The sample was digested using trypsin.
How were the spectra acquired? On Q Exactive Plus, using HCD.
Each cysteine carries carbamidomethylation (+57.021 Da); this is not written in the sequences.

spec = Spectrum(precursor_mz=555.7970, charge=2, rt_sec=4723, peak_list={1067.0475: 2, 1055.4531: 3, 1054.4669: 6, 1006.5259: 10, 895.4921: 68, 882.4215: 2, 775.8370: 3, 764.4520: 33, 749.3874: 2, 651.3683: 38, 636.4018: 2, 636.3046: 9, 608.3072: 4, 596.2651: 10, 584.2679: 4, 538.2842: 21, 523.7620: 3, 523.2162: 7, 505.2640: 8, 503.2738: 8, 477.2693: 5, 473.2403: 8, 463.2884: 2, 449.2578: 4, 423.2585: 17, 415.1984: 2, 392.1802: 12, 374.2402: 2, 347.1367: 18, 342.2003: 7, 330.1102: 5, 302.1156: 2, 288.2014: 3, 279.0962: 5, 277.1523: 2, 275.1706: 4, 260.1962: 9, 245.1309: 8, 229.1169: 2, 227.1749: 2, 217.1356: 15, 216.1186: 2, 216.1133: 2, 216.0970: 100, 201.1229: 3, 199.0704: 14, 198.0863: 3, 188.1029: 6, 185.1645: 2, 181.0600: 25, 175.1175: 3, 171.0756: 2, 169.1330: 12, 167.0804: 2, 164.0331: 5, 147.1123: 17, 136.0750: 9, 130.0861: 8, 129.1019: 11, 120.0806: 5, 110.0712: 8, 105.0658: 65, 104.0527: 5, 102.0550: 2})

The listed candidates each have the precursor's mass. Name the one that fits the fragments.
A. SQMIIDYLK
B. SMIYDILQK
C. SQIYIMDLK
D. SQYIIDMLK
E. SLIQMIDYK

The answer is A. How many b and y ions match? 9 for A, 2 for B, 4 for C, 4 for D and 3 for E.

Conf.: 0.99
Fragment ions:
- immonium M, 104.0527
- y1-H2O+, 129.1019
- y1-NH3+, 130.0861
- immonium Y, 136.0750
- y1+, 147.1123
- a2+, 188.1029
- b2-H2O+, 198.0863
- b2-NH3+, 199.0704
- int. ID-CO, 201.1229
- b2+, 216.0970
- int. MI-CO, 217.1356
- int. II, 227.1749
- int. ID, 229.1169
- int. MI, 245.1309
- y2+, 260.1962
- int. YL, 277.1523
- int. DY, 279.0962
- b3-NH3+, 330.1102
- int. IID, 342.2003
- b3+, 347.1367
- int. IDY, 392.1802
- y3+, 423.2585
- int. MIID, 473.2403
- y8-H2O++, 503.2738
- int. IIDY, 505.2640
- y4+, 538.2842
- y5+, 651.3683
- y6+, 764.4520
- y7+, 895.4921
- y8-NH3+, 1006.5259